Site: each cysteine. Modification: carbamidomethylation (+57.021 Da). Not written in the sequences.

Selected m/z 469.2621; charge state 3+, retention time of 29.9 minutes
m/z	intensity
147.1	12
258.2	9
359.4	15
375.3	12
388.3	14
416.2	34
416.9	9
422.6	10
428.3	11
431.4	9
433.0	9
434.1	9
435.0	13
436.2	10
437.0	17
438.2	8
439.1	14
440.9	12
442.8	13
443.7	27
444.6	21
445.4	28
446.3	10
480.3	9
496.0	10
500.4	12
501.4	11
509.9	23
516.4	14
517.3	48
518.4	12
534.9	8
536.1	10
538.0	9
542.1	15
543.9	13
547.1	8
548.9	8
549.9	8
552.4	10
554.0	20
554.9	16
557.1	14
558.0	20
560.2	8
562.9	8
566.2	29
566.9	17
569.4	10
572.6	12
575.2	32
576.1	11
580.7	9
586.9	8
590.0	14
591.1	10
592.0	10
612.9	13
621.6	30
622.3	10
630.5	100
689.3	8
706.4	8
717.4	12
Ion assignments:
147.1 → y1 +K
388.3 → y3 +LK
509.9 → b9²⁺
445.4 → b8²⁺ or y7²⁺
517.3 → y4 or b5
630.5 → y5 or b11²⁺
Call: AETQSMKIELKK
Confidence in the match: moderate, 70%
Competing matches: something unlisted (very weak, 30%)
Observed mass: 1404.764 Da

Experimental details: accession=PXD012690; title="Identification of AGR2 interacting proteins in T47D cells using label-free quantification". The sample was taken from Homo sapiens. Recorded for this sample: strain: T47D; material: cell lysate pull-down eluate; medium: DMEM high glucose with 10% fetal bovine serum. The proteins were cleaved with trypsin. Instrument = LTQ Orbitrap Velos; fragmentation = CID. The fragment scans are low resolution (about ±0.5 m/z).